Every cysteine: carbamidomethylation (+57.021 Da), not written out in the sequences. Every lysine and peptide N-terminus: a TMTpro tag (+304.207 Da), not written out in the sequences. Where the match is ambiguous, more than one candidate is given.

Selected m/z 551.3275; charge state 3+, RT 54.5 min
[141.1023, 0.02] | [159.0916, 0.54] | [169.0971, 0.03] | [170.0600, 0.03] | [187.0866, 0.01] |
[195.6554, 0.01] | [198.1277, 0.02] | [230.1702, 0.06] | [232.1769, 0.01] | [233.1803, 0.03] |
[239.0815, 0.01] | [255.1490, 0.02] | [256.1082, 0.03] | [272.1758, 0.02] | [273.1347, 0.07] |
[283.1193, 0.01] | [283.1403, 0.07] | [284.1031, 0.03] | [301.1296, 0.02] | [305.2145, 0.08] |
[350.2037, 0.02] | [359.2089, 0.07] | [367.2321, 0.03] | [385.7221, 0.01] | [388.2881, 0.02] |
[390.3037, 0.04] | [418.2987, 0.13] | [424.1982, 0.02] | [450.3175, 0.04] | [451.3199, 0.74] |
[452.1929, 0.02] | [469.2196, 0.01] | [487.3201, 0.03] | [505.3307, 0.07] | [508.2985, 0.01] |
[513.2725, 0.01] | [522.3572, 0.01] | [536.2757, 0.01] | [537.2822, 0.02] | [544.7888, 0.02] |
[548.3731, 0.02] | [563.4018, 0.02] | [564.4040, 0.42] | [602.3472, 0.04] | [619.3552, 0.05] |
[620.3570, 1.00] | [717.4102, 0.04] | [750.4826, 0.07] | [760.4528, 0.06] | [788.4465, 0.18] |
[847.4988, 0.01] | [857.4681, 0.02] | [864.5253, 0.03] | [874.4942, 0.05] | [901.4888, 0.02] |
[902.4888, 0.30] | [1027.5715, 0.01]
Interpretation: LSDPANWLK
Chance of being right: 99%
Next best: none
Monoisotopic mass: 1650.9590 Da; Precursor mass error: +1.0 ppm; Bond coverage: 8 of 8; Protein: Cadherin-2 (CDH2, P19022); Protein's organism: Homo sapiens
Assignments: 141.1023 PA-CO internal | 159.0916 imm. W | 169.0971 PA internal | 273.1347 NW-CO internal | 283.1403 PAN internal | 301.1296 NW internal | 305.2145 intact tag | 367.2321 y3-NH3++ | 390.3037 a1 | 418.2987 b1 | 451.3199 y1 | 469.2196 PANW internal | 487.3201 b2-H2O | 505.3307 b2 | 508.2985 y6-NH3++ | 564.4040 y2 | 602.3472 b3-H2O | 620.3570 b3 | 717.4102 b4 | 750.4826 y3 | 760.4528 a5 | 788.4465 b5 | 847.4988 y4-NH3 | 864.5253 y4 | 874.4942 a6 | 902.4888 b6

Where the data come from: Species sampled: Homo sapiens. Sample details: material: Merkel cell carcinoma cells. Digestion: trypsin. The spectra come from Orbitrap Eclipse, and fragmentation was by HCD.